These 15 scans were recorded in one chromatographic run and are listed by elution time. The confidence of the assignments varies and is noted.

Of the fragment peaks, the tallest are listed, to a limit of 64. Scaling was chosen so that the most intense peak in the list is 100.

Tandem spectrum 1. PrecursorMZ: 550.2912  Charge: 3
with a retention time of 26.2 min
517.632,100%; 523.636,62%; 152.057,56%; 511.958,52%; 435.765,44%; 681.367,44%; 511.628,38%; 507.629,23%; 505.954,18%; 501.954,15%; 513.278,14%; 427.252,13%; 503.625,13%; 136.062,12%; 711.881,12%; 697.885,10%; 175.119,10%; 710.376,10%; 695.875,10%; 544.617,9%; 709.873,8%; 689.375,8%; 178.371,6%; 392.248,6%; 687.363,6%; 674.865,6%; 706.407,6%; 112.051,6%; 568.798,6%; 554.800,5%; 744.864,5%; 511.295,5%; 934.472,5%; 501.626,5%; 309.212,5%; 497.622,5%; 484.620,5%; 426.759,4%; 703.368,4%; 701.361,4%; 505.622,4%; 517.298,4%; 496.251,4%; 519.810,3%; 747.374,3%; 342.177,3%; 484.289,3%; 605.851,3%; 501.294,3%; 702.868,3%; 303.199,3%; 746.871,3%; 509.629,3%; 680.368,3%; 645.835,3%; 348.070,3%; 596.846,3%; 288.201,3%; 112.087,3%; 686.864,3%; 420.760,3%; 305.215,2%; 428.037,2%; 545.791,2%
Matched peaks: 112.087 imm. R-17, 175.119 y1, 305.215 whole tag, 309.212 b2^2, 342.177 y3-17, 392.248 b4-18^2, 435.765 b5-98^2, 484.289 b6-98^2, 496.251 y5-17, 513.278 y5, 517.632 precursor-98^3, 519.810 b7-98^2, 544.617 precursor-17^3, 545.791 y11-98^2, 568.798 b7^2, 596.846 b9-98^2, 645.835 b9^2, 681.367 y7, 934.472 y10-98
Top hit: (+304.21)-RRPSS(+79.97)PAPGPSR (fair) or (+304.21)-RRPS(+79.97)SPAPGPSR (speculative)
Localization is not certain.
Organism: Mus musculus
Neutral mass: 1647.852 Da

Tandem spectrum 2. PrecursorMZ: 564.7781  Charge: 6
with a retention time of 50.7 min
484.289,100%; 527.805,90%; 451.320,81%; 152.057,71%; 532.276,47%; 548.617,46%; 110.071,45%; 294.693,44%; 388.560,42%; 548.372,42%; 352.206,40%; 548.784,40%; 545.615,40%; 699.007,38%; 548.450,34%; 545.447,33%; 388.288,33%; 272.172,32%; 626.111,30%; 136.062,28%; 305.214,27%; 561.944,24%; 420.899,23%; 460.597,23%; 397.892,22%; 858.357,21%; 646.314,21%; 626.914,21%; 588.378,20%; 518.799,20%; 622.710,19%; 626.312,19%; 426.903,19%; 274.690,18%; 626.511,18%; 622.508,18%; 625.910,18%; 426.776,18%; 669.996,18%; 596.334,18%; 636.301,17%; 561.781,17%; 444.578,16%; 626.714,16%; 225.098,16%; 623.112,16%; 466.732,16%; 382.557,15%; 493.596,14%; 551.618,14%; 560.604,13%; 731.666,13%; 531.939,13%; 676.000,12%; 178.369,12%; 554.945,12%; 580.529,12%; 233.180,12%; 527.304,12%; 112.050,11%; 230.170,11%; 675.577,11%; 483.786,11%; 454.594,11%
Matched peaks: 110.071 imm. H, 294.693 y2^2, 305.214 whole tag, 352.206 y3^2, 397.892 b5^3, 426.776 b2^2, 451.320 y1, 460.597 y6^3, 484.289 b3^2, 518.799 b4-18^2, 527.805 b4^2, 548.450 precursor-98^6, 548.617 precursor-98^6 13C, 548.784 precursor-98^6 13C2, 561.781 precursor-18^6, 561.944 precursor-17^6, 588.378 y2, 596.334 b5^2, 676.000 y12^3, 731.666 y13^3
Top hit: (+304.21)-K(+304.21)DDSHS(+79.97)AEDSEDEK(+304.21)DDHK(+304.21) (fair) or (+304.21)-K(+304.21)DDSHSAEDS(+79.97)EDEK(+304.21)DDHK(+304.21) (speculative)
Localization is not certain.
Organism: Mus musculus
Neutral mass: 3382.625 Da

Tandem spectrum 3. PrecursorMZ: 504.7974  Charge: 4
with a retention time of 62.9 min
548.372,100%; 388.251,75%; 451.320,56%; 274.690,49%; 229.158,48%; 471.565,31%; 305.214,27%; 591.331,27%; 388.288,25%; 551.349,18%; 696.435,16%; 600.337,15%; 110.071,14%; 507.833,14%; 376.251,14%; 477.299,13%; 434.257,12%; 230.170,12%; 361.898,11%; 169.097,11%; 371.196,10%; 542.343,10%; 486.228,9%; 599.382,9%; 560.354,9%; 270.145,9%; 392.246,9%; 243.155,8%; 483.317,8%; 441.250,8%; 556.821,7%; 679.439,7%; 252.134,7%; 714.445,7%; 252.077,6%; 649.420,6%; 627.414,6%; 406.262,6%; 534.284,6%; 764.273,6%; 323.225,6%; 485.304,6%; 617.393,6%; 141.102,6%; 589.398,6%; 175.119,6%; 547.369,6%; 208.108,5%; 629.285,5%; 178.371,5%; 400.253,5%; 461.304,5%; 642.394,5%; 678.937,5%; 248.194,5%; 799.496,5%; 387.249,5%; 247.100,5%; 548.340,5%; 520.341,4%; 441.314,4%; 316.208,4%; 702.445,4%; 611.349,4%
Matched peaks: 252.134 int(PAT-18), 270.145 int(PAT), 274.690 y2^2, 305.214 whole tag, 316.208 y3-18^2, 400.253 y5-18^2, 451.320 y1, 485.304 b2-98, 486.228 b1, 507.833 b4-98^2, 548.372 y2, 551.349 b5-98^2, 556.821 b4^2, 591.331 b5-18^2, 599.382 int(PK(+304.21)S-18), 600.337 b5^2, 617.393 int(PK(+304.21)S), 627.414 int(PPK(+304.21)), 649.420 y3, 702.445 y4-18, 714.445 int(PPK(+304.21)S), 799.496 y5-18
Top hit: (+304.21)-T(+79.97)PPK(+304.21)SPATPK(+304.21) (firm)
Modified residues: a TMTpro tag on the N-terminus, phosphorylation on T1, a TMTpro tag on K4 and a TMTpro tag on K10
Error: -1.6 ppm
Organism: Mus musculus
Neutral mass: 2015.160 Da

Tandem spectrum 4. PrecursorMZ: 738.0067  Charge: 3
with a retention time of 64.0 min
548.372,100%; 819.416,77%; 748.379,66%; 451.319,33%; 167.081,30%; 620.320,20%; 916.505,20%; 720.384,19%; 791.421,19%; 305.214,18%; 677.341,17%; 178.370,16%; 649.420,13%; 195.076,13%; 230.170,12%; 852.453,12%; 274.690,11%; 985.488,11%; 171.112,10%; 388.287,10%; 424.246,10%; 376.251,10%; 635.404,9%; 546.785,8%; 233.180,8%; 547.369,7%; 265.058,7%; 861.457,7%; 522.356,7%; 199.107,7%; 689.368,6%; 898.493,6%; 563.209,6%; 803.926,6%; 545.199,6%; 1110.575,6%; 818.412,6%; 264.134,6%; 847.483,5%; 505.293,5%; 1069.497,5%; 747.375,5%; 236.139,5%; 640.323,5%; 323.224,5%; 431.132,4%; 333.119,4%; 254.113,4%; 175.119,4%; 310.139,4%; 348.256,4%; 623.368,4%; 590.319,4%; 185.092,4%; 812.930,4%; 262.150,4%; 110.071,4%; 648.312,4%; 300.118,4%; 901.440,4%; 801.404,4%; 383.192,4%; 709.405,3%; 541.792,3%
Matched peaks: 167.081 int(PS-18), 171.112 int(TP-28), 185.092 int(PS), 199.107 int(TP), 265.058 int(PS(+79.97)), 274.690 y2^2, 305.214 whole tag, 348.256 a1, 376.251 b1, 424.246 y5-98^2, 451.319 y1, 505.293 b2, 548.372 y2, 620.320 b3, 648.312 y9-98^2, 649.420 y3, 677.341 b4, 720.384 a5, 748.379 b5, 791.421 a6, 801.404 b6-18, 819.416 b6, 847.483 y5-98, 985.488 b8-98
Top hit: (+304.21)-AEDGAAPS(+79.97)PSS(+79.97)ETPK(+304.21) (fair) or (+304.21)-AEDGAAPSPS(+79.97)S(+79.97)ETPK(+304.21) (speculative) or (+304.21)-AEDGAAPS(+79.97)PS(+79.97)SETPK(+304.21) (speculative)
Localization is not certain.
Organism: Mus musculus
Neutral mass: 2210.998 Da

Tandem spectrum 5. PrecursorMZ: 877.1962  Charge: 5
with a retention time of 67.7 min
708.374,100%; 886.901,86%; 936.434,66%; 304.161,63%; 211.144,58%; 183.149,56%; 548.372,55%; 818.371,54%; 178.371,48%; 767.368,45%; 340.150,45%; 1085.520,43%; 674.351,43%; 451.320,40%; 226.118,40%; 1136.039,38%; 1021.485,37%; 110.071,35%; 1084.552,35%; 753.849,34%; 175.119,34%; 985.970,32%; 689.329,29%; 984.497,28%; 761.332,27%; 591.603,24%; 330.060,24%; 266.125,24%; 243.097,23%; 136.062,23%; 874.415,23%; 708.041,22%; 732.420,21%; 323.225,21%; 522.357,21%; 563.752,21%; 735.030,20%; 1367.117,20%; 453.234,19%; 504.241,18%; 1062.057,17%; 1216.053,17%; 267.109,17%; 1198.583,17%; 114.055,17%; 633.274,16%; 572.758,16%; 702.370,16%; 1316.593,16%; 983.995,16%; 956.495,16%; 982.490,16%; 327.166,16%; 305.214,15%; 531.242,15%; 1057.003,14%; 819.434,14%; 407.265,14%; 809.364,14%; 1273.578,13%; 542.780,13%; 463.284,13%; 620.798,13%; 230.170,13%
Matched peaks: 110.071 imm. H, 114.055 b1, 175.119 y1, 183.149 int(PL-28), 211.144 int(PL), 226.118 int(QP), 243.097 b2, 266.125 int(HQ), 267.109 int(EH), 304.161 y2, 327.166 int(PQT), 340.150 b3, 453.234 b4, 504.241 y4, 531.242 int(HQHQ), 620.798 y11-98^2, 689.329 y12-98^2, 753.849 y13-98^2, 767.368 y7-98, 809.364 y35^5, 818.371 y14-98^2, 886.901 y15-98^2, 936.434 y16-98^2, 985.970 y17-98^2, 1021.485 y18-98^2, 1057.003 y19-98^2, 1085.520 y20-98^2, 1136.039 y21-98^2, 1198.583 b10, 1216.053 y22-98^2, 1367.117 y25-98^2
Top hit: (+42.01)-AEPLLTEHQHQPQTSNC(+57.02)TGAAVVHEEHTSERPPS(+79.97)AEER (good)
Modified residues: acetylation on the N-terminus, carbamidomethylation on C17 and phosphorylation on S34
Error: -0.2 ppm
Organism: Mus musculus
Neutral mass: 4380.945 Da

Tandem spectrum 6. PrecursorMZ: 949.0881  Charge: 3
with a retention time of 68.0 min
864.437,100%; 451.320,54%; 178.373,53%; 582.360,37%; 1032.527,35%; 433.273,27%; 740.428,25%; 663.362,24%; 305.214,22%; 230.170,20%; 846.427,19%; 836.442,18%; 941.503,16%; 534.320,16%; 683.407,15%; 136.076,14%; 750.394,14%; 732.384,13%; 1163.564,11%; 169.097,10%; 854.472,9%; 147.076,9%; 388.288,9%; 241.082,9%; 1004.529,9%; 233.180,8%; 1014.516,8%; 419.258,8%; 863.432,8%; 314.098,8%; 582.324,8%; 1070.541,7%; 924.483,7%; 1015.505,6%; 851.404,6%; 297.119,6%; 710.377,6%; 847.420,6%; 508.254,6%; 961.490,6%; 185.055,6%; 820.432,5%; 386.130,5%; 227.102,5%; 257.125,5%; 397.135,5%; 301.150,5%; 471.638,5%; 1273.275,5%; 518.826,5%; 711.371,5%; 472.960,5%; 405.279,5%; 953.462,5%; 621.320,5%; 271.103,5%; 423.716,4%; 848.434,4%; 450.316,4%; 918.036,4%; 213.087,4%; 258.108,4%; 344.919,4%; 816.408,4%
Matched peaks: 169.097 int(PA), 305.214 whole tag, 405.279 a1, 433.273 b1, 451.320 y1, 534.320 b2, 582.360 y2, 663.362 b3, 683.407 y3, 732.384 b4-18, 740.428 y4, 750.394 b4, 836.442 a5, 846.427 b5-18, 854.472 y5, 864.437 b5, 924.483 y6-17, 941.503 y6, 961.490 b6, 1004.529 a7, 1014.516 b7-18, 1015.505 b7-17, 1032.527 b7, 1070.541 y7, 1163.564 b8
Top hit: (+304.21)-QTESNPAMS(+79.97)NSDEESNGTMK(+304.21) (tentative) or (+304.21)-QTESNPAMSNS(+79.97)DEESNGTMK(+304.21) (tentative)
Localization is not certain.
Organism: Mus musculus
Neutral mass: 2844.242 Da

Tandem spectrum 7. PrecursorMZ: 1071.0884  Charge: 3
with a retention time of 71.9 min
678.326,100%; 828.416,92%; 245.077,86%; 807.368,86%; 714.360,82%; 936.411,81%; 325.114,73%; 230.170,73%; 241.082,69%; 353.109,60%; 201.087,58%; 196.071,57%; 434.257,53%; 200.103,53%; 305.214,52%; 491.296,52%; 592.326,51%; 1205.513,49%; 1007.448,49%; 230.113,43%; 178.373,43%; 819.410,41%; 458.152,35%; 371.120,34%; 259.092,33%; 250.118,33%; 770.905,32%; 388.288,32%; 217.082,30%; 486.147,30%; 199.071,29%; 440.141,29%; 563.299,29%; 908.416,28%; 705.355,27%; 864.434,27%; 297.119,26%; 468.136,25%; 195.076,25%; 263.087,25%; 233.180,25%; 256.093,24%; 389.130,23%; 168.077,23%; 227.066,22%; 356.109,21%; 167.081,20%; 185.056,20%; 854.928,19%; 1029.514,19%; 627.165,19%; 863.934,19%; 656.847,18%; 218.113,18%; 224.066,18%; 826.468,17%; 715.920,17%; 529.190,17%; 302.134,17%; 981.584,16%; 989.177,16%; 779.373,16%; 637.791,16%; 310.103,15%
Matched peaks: 200.103 y2-18, 201.087 y2-17, 218.113 y2, 302.134 y3-17, 305.214 whole tag, 389.130 int(DGDT), 491.296 b3^2, 592.326 b5^2, 656.847 b6^2, 705.355 b7-18^2, 714.360 b7^2, 770.905 b8^2, 819.410 b9-18^2, 828.416 b9^2, 854.928 b10-18^2, 863.934 b10^2, 864.434 b10^2 13C, 981.584 b3
Top hit: (+304.21)-K(+304.21)EDSDEDLDAES(+79.97)DS(+79.97)DGEDGDTQA (good)
Modified residues: a TMTpro tag on the N-terminus, a TMTpro tag on K1, phosphorylation on S12 and phosphorylation on S14
Error: +0.4 ppm
Organism: Mus musculus
Neutral mass: 3210.243 Da

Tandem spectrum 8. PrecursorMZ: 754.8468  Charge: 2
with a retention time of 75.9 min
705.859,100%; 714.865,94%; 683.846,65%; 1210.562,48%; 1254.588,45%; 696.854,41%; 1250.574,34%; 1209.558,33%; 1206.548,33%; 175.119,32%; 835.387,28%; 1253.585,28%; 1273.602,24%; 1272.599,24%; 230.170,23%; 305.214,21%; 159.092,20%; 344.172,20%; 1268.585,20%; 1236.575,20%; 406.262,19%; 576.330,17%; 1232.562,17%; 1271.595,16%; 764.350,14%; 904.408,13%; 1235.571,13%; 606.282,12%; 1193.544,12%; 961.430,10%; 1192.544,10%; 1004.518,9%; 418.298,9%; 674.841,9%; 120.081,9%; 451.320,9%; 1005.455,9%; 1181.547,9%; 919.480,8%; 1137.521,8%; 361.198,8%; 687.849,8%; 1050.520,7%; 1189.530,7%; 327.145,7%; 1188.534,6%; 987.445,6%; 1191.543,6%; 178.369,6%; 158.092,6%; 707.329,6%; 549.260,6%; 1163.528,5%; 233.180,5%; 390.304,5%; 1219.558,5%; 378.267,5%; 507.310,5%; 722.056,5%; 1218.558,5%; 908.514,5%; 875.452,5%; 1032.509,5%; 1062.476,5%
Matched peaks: 158.092 y1-17, 159.092 imm. W, 175.119 y1, 305.214 whole tag, 344.172 y2-17, 361.198 y2, 378.267 a1, 406.262 b1, 507.310 b2, 549.260 y4, 576.330 b3-98, 606.282 y5, 705.859 precursor-98^2, 707.329 y6, 764.350 y7, 835.387 y8, 904.408 y9-98, 919.480 b8-98, 1005.455 y10-98, 1050.520 b9-98
Top hit: (+304.21)-TTS(+79.97)AGTGGMWR (firm)
Modified residues: a TMTpro tag on the N-terminus and phosphorylation on S3
Error: -1.6 ppm
Neutral mass: 1507.679 Da

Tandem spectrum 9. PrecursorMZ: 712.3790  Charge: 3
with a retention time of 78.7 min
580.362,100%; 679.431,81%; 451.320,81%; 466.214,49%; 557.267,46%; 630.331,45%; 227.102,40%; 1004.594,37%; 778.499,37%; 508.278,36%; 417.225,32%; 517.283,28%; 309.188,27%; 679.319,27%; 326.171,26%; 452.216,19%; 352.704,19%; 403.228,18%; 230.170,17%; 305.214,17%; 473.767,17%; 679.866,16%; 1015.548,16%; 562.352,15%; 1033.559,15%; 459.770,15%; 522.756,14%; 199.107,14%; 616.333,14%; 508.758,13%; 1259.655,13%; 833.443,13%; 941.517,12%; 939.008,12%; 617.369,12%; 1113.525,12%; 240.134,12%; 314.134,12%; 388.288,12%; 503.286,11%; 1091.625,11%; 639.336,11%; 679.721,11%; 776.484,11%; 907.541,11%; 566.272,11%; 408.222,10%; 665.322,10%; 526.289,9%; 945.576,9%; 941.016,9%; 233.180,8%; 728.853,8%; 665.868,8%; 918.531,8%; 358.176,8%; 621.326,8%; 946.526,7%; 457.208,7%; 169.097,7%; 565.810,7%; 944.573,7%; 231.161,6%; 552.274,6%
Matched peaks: 199.107 int(PE-28), 227.102 int(PE), 231.161 b1^2, 305.214 whole tag, 309.188 b3-98^2, 314.134 int(SPE), 326.171 int(PEV), 352.704 b4-98^2, 358.176 b3^2, 417.225 b5-98^2, 451.320 y1, 457.208 b5-18^2, 466.214 b5^2, 473.767 b6-98^2, 517.283 b7-98^2, 522.756 b6^2, 557.267 b7-18^2, 562.352 y2-18, 565.810 b8-98^2, 566.272 b7^2, 580.362 y2, 617.369 b3-98, 630.331 b9-98^2, 679.319 b9^2, 679.431 y3, 679.721 precursor-98^3, 679.866 b10-98^2, 728.853 b10^2, 778.499 y4, 833.443 b5-98, 907.541 y5, 946.526 b6-98, 1004.594 y6, 1033.559 b7-98, 1091.625 y7, 1113.525 b7-18, 1259.655 b9-98
Top hit: (+304.21)-RSS(+79.97)SELSPEVVEK(+304.21) (fair) or (+304.21)-RS(+79.97)SSELSPEVVEK(+304.21) (speculative)
Localization is not certain.
Organism: Mus musculus
Neutral mass: 2134.115 Da

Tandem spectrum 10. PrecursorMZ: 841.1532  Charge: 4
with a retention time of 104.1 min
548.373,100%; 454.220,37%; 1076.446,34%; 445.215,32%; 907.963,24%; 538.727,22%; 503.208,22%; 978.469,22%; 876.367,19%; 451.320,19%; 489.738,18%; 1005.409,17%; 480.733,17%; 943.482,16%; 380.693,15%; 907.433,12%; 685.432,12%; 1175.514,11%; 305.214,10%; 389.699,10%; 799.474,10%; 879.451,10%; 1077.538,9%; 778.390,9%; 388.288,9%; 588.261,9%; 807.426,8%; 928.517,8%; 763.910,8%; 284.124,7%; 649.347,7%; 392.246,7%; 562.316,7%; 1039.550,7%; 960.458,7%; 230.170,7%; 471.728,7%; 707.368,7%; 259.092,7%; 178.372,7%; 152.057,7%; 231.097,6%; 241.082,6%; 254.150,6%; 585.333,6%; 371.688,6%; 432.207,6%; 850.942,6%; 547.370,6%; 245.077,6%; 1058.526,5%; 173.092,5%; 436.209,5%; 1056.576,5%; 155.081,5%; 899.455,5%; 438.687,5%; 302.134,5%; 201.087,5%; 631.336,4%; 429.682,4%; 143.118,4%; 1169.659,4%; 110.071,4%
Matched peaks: 110.071 imm. H, 155.081 int(AT-18), 173.092 int(AT), 201.087 int(EA), 231.097 int(TE), 241.082 int(EE-18), 245.077 int(DE), 259.092 int(EE), 284.124 int(ATE-18), 302.134 int(ATE), 305.214 whole tag, 392.246 b1, 451.320 y1, 548.373 y2, 562.316 b3-98, 585.333 y7^2, 649.347 b4-98, 685.432 y3, 707.368 y9^2, 763.910 y10^2, 778.390 b5-98, 799.474 y4, 807.426 y11^2, 850.942 y12^2, 876.367 b5, 879.451 y13^2, 899.455 y14-17^2, 907.433 b6-98, 907.963 y14^2, 928.517 y5, 943.482 y15^2, 978.469 b7-98, 1005.409 b6, 1039.550 y6-17, 1056.576 y6, 1058.526 y17^2, 1076.446 b7, 1077.538 b8-98, 1169.659 y7, 1175.514 b8
Top hit: (+304.21)-STS(+79.97)SEEAVATEAGGSSLDELQENHPK(+304.21) (tentative) or (+304.21)-ST(+79.97)SSEEAVATEAGGSSLDELQENHPK(+304.21) (speculative) or (+304.21)-STSS(+79.97)EEAVATEAGGSSLDELQENHPK(+304.21) (speculative)
Localization is not certain.
Organism: Mus musculus
Neutral mass: 3360.584 Da

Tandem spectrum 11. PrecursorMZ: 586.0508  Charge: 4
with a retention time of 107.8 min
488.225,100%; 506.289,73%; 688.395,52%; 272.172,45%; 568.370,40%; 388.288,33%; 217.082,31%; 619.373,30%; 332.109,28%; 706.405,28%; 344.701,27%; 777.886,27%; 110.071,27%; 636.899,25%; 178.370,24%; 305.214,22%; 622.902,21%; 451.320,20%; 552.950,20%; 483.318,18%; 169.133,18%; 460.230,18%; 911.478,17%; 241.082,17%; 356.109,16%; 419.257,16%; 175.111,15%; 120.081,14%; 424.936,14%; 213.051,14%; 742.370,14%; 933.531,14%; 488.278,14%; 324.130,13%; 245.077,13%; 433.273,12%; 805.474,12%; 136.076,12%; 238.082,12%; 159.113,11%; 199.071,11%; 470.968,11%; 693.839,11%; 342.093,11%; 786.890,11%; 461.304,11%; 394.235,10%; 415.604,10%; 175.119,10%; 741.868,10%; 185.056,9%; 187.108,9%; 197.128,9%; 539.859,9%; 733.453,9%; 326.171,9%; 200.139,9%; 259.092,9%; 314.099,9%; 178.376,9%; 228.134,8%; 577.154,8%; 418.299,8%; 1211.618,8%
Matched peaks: 120.081 imm. F, 217.082 y2-98, 305.214 whole tag, 332.109 y3-98, 419.257 b2, 488.278 b3-18, 506.289 b3, 577.154 y4, 619.373 b4, 688.395 b5-18, 706.405 b5, 733.453 int(NSVK(+304.21)), 805.474 b6, 911.478 y5-98, 933.531 b7, 1211.618 y8-98
Top hit: (+304.21)-GGSISVQVNSVK(+304.21)FDS(+79.97)E (firm)
Modified residues: a TMTpro tag on the N-terminus, a TMTpro tag on K12 and phosphorylation on S15
Error: -5.1 ppm
Organism: Mus musculus
Neutral mass: 2340.174 Da

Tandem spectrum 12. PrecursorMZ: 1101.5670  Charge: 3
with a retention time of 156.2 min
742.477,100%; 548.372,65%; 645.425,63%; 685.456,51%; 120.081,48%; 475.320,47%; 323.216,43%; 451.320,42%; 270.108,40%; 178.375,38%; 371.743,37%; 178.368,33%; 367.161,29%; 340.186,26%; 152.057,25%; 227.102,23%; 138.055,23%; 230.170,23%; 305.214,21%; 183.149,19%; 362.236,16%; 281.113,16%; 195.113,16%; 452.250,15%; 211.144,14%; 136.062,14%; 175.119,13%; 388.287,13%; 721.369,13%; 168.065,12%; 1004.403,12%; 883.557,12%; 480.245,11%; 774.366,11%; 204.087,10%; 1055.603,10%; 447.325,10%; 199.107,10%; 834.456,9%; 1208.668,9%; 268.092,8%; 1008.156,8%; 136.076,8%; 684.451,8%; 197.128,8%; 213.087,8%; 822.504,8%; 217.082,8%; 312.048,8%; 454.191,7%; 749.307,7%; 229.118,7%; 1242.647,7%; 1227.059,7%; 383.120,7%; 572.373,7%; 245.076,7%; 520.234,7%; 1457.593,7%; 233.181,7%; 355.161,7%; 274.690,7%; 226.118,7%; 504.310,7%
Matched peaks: 183.149 int(IP-28), 195.113 int(PP), 199.107 int(PT), 211.144 int(IP), 213.087 int(DP), 227.102 int(PE), 270.108 int(PGD), 274.690 y2^2, 305.214 whole tag, 323.216 y3^2, 340.186 int(PEL), 362.236 b1, 367.161 int(PGDP), 371.743 y4^2, 447.325 a2, 451.320 y1, 475.320 b2, 480.245 int(PGDPL), 548.372 y2, 572.373 b3, 645.425 y3, 685.456 b4, 742.477 y4, 883.557 b6, 1055.603 b8
Top hit: (+304.21)-GIPLPTGDT(+79.97)S(+79.97)PEPELLPGDPLPPPK(+304.21) (good)
Modified residues: a TMTpro tag on the N-terminus, phosphorylation on T9, phosphorylation on S10 and a TMTpro tag on K25
Error: +0.2 ppm
Organism: Mus musculus
Neutral mass: 3301.679 Da

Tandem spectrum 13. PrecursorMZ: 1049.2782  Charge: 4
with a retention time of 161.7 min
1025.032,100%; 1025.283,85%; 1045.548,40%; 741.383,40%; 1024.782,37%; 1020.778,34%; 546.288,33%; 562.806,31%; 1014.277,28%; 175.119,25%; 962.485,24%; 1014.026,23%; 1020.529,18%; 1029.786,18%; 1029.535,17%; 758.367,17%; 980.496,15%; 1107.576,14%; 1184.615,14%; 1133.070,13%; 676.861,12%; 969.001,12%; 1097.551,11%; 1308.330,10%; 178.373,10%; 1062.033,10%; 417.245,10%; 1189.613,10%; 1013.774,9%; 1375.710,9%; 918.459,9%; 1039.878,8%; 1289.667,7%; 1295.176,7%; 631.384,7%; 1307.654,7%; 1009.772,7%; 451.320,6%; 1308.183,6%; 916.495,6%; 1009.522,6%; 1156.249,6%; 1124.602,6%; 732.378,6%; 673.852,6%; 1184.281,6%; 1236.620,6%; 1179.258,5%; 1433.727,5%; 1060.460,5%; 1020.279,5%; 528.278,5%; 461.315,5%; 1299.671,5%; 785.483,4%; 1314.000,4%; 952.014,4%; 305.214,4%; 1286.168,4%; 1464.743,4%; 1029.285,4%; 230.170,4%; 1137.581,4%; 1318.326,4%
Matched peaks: 175.119 y1, 305.214 whole tag, 417.245 y3, 461.315 b1, 528.278 y4-18, 546.288 y4, 562.806 y9^2, 631.384 b3-98, 673.852 b9-98^2, 676.861 y11^2, 732.378 y12-18^2, 741.383 y12^2, 758.367 y6, 916.495 b14-98^2, 952.014 b15-98^2, 962.485 b6-98, 969.001 y17^2, 1024.782 precursor-98^4, 1025.032 precursor-98^4 13C, 1025.283 precursor-98^4 13C2, 1045.548 y29^3, 1060.460 b6, 1062.033 y19^2, 1097.551 y20^2, 1107.576 y9-17, 1124.602 y9, 1133.070 y21^2, 1137.581 b20-98^2, 1189.613 y22^2, 1236.620 y10-17, 1289.667 y24^2, 1308.183 b23-98^2, 1375.710 y26^2, 1464.743 y12-17
Top hit: (+304.21)-RTS(+79.97)SEDLRDATSLLAAGEGGLLDEVEPLRPDELER (tentative) or (+304.21)-RTSS(+79.97)EDLRDATSLLAAGEGGLLDEVEPLRPDELER (speculative) or (+304.21)-RT(+79.97)SSEDLRDATSLLAAGEGGLLDEVEPLRPDELER (speculative)
Localization is not certain.
Organism: Mus musculus
Neutral mass: 4193.084 Da

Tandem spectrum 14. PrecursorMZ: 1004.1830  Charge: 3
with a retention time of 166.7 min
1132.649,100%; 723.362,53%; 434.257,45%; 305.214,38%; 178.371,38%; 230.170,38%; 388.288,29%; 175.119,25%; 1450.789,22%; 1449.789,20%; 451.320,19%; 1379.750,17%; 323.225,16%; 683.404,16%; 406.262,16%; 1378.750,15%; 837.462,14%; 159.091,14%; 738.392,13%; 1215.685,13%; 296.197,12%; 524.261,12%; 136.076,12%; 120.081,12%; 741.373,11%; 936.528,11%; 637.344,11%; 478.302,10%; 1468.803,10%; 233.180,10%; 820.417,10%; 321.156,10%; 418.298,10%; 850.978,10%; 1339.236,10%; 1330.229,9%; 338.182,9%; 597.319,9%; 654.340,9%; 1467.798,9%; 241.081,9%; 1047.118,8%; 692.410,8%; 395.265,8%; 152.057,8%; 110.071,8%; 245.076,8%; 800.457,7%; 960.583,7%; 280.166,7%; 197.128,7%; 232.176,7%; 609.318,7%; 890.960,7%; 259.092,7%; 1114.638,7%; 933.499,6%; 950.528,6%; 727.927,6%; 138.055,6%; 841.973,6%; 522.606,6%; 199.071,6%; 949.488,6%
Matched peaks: 136.076 imm. Y, 159.091 imm. W, 175.119 y1, 197.128 int(PV), 296.197 int(PVV), 305.214 whole tag, 321.156 y2-17, 338.182 y2, 395.265 int(PVVV), 406.262 a1, 434.257 b1, 524.261 y3, 597.319 b2, 637.344 y4, 654.340 b3, 683.404 b7-98^2, 723.362 b4-98, 738.392 y5, 800.457 b9-98^2, 820.417 b5-98, 837.462 y6, 890.960 b10-98^2, 933.499 b6-98, 936.528 y7, 1114.638 y9-18, 1132.649 y9, 1215.685 y10-98, 1378.750 y11-98, 1379.750 y11-98 13C, 1449.789 y12-98, 1450.789 y12-98 13C
Top hit: (+304.21)-EYGS(+79.97)PLK(+304.21)AYT(+79.97)PVVVTLWYR (firm)
Modified residues: a TMTpro tag on the N-terminus, phosphorylation on S4, a TMTpro tag on K7 and phosphorylation on T10
Error: -1.1 ppm
Organism: Mus musculus
Neutral mass: 3009.527 Da

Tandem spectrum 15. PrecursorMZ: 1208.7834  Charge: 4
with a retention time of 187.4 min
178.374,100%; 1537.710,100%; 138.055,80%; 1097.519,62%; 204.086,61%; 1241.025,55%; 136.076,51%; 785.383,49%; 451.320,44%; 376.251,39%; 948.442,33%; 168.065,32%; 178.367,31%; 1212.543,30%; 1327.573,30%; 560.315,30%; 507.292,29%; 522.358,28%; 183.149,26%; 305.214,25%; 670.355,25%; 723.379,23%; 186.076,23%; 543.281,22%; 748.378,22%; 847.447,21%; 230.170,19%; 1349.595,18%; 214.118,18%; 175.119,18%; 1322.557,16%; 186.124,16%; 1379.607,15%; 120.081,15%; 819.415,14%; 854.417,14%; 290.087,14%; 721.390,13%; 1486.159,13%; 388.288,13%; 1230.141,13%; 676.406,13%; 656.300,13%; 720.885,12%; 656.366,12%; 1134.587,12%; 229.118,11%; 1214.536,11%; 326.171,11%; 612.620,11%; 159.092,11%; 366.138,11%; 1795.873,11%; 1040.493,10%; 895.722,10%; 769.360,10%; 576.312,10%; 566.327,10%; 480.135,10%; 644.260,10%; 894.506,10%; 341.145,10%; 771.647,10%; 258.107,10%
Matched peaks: 120.081 imm. F, 136.076 imm. Y, 159.092 imm. W, 175.119 y1, 186.124 int(VN-28), 214.118 int(VN), 229.118 int(EV), 305.214 whole tag, 326.171 int(PID), 376.251 b1, 507.292 b2, 560.315 y5, 670.355 b3, 723.379 y6, 769.360 y13^2, 785.383 b4, 854.417 y7, 948.442 b5, 1040.493 y8, 1097.519 y9, 1212.543 y10, 1241.025 b19-98^2, 1322.557 b20-98^2, 1327.573 y11, 1349.595 b9, 1537.710 y13
Top hit: (+304.21)-AMYDYSAQDEDEVS(+79.97)FRDGDYIVNVQPIDDGWMYGTVQR (tentative) or (+304.21)-AMYDYS(+79.97)AQDEDEVSFRDGDYIVNVQPIDDGWMYGTVQR (speculative)
Localization is not certain.
Organism: Mus musculus
Neutral mass: 4831.104 Da

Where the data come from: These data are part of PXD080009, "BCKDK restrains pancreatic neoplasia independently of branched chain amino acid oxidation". The sample material stems from Mus musculus. Sample details: material: pancreas tissue; extract: phosphopeptide enrichment (Fe-NTA). Enzyme: trypsin. Instrument: Orbitrap Fusion Lumos; fragmentation: HCD.